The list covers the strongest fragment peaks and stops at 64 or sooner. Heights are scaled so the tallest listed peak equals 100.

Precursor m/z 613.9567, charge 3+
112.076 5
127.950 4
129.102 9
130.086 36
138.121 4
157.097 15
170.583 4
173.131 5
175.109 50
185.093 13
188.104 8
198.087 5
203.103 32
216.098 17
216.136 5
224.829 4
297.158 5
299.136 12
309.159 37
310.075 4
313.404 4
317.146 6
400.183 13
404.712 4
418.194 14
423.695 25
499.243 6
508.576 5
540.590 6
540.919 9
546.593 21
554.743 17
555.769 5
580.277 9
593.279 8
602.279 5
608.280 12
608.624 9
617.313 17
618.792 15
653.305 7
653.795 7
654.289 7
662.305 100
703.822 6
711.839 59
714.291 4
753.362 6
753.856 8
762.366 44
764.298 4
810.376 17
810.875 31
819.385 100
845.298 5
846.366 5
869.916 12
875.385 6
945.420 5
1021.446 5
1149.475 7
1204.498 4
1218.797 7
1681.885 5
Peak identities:
| m/z | ion |
|---|---|
| 617.313 | y5 |
| 309.159 | y5(2+) |
| 423.695 | y7(2+) +NN(deam) |
| 554.743 | y9(2+) +FD |
| 618.792 | y10(2+) +K |
| 662.305 | y11(2+) +S |
| 711.839 | y12(2+) +V |
| 762.366 | y13(2+) +T |
| 508.576 | y13(3+) |
| 819.385 | y14(2+) +N |
| 546.593 | y14(3+) |
| 869.916 | y15(2+) +T |
| 580.277 | y15(3+) |
| 203.103 | b2 +TT |
| 317.146 | b3 +N |
| 418.194 | b4 +T |
| 653.305 | y11-18(2+) |
| 653.795 | y11-17(2+) |
| 753.362 | y13-18(2+) |
| 753.856 | y13-17(2+) |
| 810.376 | y14-18(2+) |
| 810.875 | y14-17(2+) |
| 185.093 | b2-18 |
| 299.136 | b3-18 |
| 400.183 | b4-18 |
| 175.109 | a2 |
| 608.280 | precursor-17(3+) |
| 188.104 | int TN-28 |
| 198.087 | int TN-18 |
| 216.098 | int TN |
| 216.136 | int SK |
Candidate peptides:
  TTNTVSKFDNN(deam)GNRDR (confidence 98%)
Molecular formula: C73H118N26O30
Theoretical neutral mass: 1838.8507 Da
Error: -1.3 ppm
Intensity explained: 76%
Protein's organism: Homo sapiens
Measured neutral mass: 1838.848 Da

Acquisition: The specimen is from Homo sapiens. Digestion protease: trypsin. The experiment used HCD for fragmentation.